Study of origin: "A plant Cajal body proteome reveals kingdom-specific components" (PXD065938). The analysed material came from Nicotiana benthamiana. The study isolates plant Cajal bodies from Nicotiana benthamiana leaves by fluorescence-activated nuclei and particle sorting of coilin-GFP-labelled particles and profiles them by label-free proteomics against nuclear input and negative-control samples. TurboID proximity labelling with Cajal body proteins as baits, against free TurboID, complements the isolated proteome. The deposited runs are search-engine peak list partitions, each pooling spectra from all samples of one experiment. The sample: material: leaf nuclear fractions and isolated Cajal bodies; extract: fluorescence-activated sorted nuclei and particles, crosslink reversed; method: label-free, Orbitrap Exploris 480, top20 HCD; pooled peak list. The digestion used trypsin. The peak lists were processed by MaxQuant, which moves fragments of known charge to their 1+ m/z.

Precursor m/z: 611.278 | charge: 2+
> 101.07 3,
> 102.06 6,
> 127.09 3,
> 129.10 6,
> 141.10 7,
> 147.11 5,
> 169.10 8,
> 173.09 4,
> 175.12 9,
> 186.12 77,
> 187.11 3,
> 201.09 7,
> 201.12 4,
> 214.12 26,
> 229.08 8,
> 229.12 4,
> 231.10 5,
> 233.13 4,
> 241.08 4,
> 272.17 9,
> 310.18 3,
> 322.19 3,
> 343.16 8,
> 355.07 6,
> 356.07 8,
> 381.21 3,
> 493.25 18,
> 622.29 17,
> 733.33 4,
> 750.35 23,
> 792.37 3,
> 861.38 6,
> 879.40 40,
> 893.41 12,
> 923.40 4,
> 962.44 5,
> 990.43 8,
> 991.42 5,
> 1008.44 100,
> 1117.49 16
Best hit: NVEEQEGNFR 0.99
Molecular formula: C50H76N16O20
Intensity explained: 73%
Backbone bonds with an ion: 7 of 9
Peaks accounted for:
> 101.07 3 <imm(Q)>,
> 102.06 6 <imm(E)>,
> 127.09 3 <unassigned>,
> 129.10 6 <unassigned>,
> 141.10 7 <unassigned>,
> 147.11 5 <unassigned>,
> 169.10 8 <unassigned>,
> 173.09 4 <unassigned>,
> 175.12 9 <y1>,
> 186.12 77 <a2>,
> 187.11 3 <unassigned>,
> 201.09 7 <unassigned>,
> 201.12 4 <int(VE-CO)>,
> 214.12 26 <b2>,
> 229.08 8 <unassigned>,
> 229.12 4 <int(VE)>,
> 231.10 5 <unassigned>,
> 233.13 4 <unassigned>,
> 241.08 4 <unassigned>,
> 272.17 9 <unassigned>,
> 310.18 3 <unassigned>,
> 322.19 3 <y2>,
> 343.16 8 <b3>,
> 355.07 6 <unassigned>,
> 356.07 8 <unassigned>,
> 381.21 3 <unassigned>,
> 493.25 18 <y4>,
> 622.29 17 <y5>,
> 733.33 4 <y6-NH3>,
> 750.35 23 <y6>,
> 792.37 3 <unassigned>,
> 861.38 6 <y7-H2O>,
> 879.40 40 <y7>,
> 893.41 12 <unassigned>,
> 923.40 4 <unassigned>,
> 962.44 5 <unassigned>,
> 990.43 8 <y8-H2O>,
> 991.42 5 <y8-NH3>,
> 1008.44 100 <y8>,
> 1117.49 16 <unassigned>